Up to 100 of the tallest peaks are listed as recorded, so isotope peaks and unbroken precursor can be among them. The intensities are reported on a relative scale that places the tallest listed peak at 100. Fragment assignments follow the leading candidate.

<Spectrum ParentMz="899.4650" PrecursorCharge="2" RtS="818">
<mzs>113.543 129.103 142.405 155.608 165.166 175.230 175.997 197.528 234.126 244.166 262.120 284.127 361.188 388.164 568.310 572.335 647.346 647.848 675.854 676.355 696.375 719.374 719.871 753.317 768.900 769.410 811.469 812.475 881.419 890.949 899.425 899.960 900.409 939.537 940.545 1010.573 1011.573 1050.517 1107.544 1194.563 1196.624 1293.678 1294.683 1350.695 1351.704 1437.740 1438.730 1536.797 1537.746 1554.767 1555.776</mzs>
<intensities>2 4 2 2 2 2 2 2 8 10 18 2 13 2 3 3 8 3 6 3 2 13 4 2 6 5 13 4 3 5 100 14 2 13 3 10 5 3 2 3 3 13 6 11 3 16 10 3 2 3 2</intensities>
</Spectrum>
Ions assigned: 244.166 -> y2 +PK, 572.335 -> y5 +KAE, 811.469 -> y8 +PAA, 939.537 -> y10 +GA, 1010.573 -> y11 +A, 1196.624 -> y13 +GE, 1293.678 -> y14 +P, 647.346 -> y14++, 1350.695 -> y15 +G, 675.854 -> y15++, 1437.740 -> y16 +S, 719.374 -> y16++, 1536.797 -> y17 +V, 768.900 -> y17++, 262.120 -> b2 +NF, 361.188 -> b3 +V, 1554.767 -> b17, 129.103 -> y1-H2O, 1537.746 -> b17-NH3, 234.126 -> a2, 890.949 -> p-NH3++, 284.127 -> int PGE, 568.310 -> int PAAKAE, 647.848 -> y14++ iso1, 676.355 -> y15++ iso1, 719.871 -> y16++ iso1, 812.475 -> y8 iso1, 940.545 -> y10 iso1, 1011.573 -> y11 iso1, 1294.683 -> y14 iso1, 1351.704 -> y15 iso1, 1555.776 -> b17 iso1
Top hit: NFVSGPGEAGAPAAKAEPK
Certainty: 99%
Other candidates: none close
Mods: none
Elemental formula: C79H124N22O26
Precursor mass error: +5.4 ppm
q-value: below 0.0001
Protein match: Sec translocon accessory complex subunit YajC (yajC, A0A4P6HQA4)

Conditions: Recorded for this sample: material: cells; genotype: wild type; treatment: electron donor: ethanol; dose: 20 mM; medium: sulfate basal medium with cobalt and vitamin B12; time: mid-exponential phase. Proteolysis was carried out with trypsin. Precursors were fragmented using HCD; instrument: Orbitrap Exploris 480.